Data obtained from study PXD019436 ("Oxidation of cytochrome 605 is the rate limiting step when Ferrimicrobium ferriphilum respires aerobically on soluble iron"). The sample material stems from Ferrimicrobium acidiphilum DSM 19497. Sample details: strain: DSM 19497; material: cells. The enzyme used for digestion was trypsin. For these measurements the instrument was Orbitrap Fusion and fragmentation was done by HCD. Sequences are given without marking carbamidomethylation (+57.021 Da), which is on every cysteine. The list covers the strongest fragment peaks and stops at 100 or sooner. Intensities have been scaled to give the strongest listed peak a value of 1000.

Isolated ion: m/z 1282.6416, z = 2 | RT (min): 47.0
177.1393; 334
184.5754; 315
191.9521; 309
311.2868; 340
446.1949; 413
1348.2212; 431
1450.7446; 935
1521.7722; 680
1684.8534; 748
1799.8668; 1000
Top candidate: PLSPEQIDYAATDVLYLEELER (0.60) / none of these (0.40)
Matched peaks: 1450.7446 [y12], 1521.7722 [y13], 1684.8534 [y14], 1799.8668 [y15]